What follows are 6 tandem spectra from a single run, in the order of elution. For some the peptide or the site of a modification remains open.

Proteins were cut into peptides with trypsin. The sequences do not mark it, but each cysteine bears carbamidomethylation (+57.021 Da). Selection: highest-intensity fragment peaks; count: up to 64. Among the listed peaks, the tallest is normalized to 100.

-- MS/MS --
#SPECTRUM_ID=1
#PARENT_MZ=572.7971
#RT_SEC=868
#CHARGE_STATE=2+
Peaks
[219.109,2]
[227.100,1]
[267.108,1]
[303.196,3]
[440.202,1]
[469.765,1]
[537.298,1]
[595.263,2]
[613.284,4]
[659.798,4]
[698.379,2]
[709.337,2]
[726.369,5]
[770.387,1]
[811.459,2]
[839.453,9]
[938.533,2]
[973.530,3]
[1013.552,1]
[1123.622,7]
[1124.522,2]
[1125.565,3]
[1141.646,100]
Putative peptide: EVIEHLYNK
Match probability: 55%
Peaks accounted for:
mz,ion
537.298,y4

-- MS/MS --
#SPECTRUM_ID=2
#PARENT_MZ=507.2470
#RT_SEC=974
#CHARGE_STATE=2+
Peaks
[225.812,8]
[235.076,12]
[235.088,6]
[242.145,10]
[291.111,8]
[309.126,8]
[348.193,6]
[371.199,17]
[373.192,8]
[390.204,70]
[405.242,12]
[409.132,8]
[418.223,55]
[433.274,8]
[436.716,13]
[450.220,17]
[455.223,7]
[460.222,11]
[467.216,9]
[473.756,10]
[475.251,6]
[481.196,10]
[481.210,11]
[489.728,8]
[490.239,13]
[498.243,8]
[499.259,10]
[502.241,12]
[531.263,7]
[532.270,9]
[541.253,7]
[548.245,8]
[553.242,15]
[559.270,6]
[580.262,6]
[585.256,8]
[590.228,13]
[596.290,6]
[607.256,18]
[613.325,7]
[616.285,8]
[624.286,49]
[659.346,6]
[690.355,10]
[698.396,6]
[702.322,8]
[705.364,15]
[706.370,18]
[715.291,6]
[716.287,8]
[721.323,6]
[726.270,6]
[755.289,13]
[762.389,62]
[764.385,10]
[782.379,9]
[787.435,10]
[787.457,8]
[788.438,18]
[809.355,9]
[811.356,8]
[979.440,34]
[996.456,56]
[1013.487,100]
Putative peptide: NHGPFAWGK
Match probability: 75%
Peaks accounted for:
mz,ion
235.076,b2-NH3
309.126,b3
373.192,y3-NH3
390.204,y3
450.220,y8(2+)
498.243,precursor-H2O(2+)
553.242,b5
596.290,a6
607.256,b6-NH3
624.286,b6
705.364,y6
762.389,y7
1013.487,precursor

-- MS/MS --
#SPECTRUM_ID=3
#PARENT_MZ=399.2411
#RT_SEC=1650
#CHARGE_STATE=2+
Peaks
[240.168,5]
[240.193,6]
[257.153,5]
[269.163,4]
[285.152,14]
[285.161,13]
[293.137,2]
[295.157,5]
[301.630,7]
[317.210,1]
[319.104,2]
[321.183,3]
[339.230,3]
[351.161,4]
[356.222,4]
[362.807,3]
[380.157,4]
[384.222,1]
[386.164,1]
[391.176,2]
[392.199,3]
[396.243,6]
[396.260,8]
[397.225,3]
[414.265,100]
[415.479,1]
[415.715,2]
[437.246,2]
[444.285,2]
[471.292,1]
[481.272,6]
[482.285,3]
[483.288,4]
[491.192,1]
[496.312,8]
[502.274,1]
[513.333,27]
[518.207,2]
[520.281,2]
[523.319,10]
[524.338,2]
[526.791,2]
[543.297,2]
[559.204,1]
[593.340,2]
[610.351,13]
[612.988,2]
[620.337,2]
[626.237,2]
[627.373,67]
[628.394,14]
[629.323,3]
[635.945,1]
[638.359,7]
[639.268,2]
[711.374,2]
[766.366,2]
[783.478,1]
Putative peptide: unassigned

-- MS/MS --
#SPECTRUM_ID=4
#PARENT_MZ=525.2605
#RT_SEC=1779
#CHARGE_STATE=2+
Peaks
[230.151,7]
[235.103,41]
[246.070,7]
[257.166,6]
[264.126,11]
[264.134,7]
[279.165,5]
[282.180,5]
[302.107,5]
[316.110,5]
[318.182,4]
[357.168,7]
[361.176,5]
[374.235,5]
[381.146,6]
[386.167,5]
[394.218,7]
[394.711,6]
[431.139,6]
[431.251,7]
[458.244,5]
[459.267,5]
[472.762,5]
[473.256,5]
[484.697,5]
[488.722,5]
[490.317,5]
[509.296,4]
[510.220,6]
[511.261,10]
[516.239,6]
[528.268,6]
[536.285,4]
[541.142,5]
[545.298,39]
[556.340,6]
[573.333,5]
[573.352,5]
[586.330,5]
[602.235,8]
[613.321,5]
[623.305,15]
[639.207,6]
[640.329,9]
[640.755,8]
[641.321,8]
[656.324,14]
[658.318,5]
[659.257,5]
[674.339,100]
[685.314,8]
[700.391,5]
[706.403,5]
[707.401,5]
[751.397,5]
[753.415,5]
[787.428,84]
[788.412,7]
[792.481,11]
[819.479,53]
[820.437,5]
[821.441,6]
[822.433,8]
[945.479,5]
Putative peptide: DFLENGNIK
Match probability: 75%
Peaks accounted for:
mz,ion
235.103,a2
374.235,y3
394.218,y7(2+)
431.251,y4
528.268,y5-NH3
545.298,y5
602.235,b5-NH3
656.324,y6-H2O
659.257,b6-NH3
674.339,y6
787.428,y7

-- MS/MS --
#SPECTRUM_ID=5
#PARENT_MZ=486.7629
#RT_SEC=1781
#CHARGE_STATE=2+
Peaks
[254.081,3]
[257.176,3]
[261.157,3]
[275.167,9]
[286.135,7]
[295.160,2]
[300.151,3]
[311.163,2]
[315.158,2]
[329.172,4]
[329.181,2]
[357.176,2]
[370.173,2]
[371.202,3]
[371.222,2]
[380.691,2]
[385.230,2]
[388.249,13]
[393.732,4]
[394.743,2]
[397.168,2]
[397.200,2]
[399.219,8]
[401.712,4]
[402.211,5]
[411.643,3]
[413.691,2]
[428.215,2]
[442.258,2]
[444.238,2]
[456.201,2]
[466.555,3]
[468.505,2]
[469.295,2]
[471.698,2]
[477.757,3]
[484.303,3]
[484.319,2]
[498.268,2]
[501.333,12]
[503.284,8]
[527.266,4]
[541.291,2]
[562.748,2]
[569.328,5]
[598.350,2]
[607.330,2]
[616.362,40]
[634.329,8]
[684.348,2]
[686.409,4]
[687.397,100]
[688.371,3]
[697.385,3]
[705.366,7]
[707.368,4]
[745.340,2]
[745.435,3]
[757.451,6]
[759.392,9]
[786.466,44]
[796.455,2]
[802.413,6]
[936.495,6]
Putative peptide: GEVADLIGAK
Match probability: 90%
Peaks accounted for:
mz,ion
275.167,y3
286.135,b3
300.151,int. EVA
357.176,b4
371.222,y4-NH3
385.230,y8-NH3(2+)
388.249,y4
393.732,y8(2+)
399.219,int. VADL
477.757,precursor-H2O(2+)
484.319,y5-NH3
501.333,y5
598.350,y6-H2O
616.362,y6
687.397,y7
786.466,y8

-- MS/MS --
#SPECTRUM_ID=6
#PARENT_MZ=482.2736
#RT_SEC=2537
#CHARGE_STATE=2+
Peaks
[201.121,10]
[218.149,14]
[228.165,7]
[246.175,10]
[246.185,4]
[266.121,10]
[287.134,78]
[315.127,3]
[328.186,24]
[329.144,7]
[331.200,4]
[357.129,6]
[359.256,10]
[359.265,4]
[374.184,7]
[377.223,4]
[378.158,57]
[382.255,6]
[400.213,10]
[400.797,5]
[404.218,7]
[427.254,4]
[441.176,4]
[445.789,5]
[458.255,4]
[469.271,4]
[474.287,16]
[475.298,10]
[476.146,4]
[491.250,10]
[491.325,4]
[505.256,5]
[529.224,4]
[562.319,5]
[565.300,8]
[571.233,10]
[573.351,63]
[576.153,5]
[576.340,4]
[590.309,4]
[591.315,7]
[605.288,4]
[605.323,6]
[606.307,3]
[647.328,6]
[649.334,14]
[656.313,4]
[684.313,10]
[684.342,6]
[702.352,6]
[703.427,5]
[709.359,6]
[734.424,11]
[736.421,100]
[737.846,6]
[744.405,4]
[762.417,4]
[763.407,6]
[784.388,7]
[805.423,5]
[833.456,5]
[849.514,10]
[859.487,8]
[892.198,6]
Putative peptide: not identified